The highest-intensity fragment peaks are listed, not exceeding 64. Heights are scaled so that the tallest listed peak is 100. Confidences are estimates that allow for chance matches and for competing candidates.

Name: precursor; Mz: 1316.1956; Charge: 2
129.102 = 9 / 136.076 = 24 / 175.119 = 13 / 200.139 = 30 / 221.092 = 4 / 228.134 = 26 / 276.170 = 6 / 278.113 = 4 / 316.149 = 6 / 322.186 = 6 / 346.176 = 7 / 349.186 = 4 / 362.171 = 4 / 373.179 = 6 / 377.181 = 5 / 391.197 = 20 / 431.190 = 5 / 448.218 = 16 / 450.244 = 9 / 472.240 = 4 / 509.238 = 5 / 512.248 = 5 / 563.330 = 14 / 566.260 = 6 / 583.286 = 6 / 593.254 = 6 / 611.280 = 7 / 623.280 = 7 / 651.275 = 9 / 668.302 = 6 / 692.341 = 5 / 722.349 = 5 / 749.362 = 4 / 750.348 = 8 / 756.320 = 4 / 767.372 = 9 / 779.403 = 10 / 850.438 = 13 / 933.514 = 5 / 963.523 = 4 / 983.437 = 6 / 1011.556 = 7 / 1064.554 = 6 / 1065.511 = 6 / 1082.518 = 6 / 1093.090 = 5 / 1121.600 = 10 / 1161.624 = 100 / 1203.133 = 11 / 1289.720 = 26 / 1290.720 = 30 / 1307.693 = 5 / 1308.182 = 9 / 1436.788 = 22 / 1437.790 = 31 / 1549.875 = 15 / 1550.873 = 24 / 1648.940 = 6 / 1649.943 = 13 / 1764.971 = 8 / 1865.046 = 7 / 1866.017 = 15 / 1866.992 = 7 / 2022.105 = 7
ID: NLYGYGVTDVLFKPTLASEIQFR
Estimated probability: 99%
Also possible: none
Mods: none
Theoretical neutral mass: 2630.3744 Da
Mass error: +0.8 ppm
Bond coverage: 18 of 22
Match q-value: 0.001
Residues whose order the peaks leave open: N1-L2, T8-D9, P14-T15, S18-E19
Fragment matches: y_10 = 1161.624, y_12 13C = 1437.790, y_11 13C = 1290.720, a_2 = 200.139, b_2 = 228.134, y_11 = 1289.720, y_13 13C = 1550.873, Y immonium = 136.076, y_12 = 1436.788, b_3 = 391.197, b_4 = 448.218, y_13 = 1549.875, y_4 = 563.330, y_1 = 175.119, y_7 = 850.438, y_6 = 779.403, y_3 = 450.244, b_6-NH3 = 651.275, b_7 = 767.372, b_7-NH3 = 750.348, b_5 = 611.280, a_5 = 583.286, b_6 = 668.302, y_14 = 1648.940, y_2 = 322.186, internal FK = 276.170, b_9 = 983.437, b_10 = 1082.518, internal VTD = 316.149, b_4-NH3 = 431.190, internal GYGV = 377.181, b_7-H2O = 749.362, y_8 = 963.523, internal YG = 221.092, internal GYG = 278.113

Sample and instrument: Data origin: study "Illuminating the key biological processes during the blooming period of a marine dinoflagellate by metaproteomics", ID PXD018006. Material from Prorocentrum donghaiense was analysed. Metaproteomic comparison of field-collected cells of the bloom-forming marine dinoflagellate Prorocentrum donghaiense at non-bloom, mid-bloom and late-bloom stages, asking how high biomass growth is sustained under low CO2 and inorganic nutrients. The deposited runs appear to be high-pH fractions of peptide samples. Conditions of this sample: material: cells (field phytoplankton); setting: coastal sea, dinoflagellate bloom area; extract: tryptic peptides, high-pH reversed-phase fraction. Protein digestion was performed with trypsin. Instrument: Q Exactive HF (fragmentation by HCD).